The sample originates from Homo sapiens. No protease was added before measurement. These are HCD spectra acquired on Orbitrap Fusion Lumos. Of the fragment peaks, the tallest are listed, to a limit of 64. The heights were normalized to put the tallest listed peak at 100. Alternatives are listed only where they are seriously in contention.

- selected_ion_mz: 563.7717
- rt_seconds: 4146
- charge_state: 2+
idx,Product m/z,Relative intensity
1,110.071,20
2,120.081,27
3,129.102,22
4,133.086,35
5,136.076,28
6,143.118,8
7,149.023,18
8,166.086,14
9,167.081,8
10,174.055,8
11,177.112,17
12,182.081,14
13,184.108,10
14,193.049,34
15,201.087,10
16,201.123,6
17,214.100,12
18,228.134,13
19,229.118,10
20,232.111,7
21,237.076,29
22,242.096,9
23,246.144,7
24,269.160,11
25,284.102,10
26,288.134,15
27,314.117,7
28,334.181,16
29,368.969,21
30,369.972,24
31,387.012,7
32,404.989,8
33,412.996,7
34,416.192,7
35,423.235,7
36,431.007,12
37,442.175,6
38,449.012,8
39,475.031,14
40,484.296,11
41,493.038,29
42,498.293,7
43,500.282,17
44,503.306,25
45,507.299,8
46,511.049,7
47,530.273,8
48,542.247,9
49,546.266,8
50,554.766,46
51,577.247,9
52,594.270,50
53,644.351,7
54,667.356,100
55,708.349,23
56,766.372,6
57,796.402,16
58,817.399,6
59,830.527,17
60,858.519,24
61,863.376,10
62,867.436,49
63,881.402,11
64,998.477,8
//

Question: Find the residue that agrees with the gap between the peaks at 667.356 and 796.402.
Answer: The peaks are 129.046 apart, matching glutamate (E) with residue mass 129.043.

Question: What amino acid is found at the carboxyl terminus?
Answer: The residue is phenylalanine (F).

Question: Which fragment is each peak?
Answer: y1 +F 166.086; y3 +RT 423.235; y5 +PF 667.356; y5^2+ 334.181; y6 +E 796.402; y7 +A 867.436; y8 +M 998.477; b2-H2O 242.096; b3-NH3 314.117; b4-H2O 442.175; a2 232.111; prec-H2O^2+ 554.766; int EPFR 530.273; imm. F 120.081

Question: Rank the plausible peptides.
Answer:
  QMAEPFRTF [0.99]

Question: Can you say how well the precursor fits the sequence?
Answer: The computed m/z is 563.7711; the error is therefore +1.0 ppm.

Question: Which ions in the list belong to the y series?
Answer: y1, y3, y5, y6, y7 and y8.

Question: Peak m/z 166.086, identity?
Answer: mz=166.086; ion=y1; description=the last residue (F), charge 1+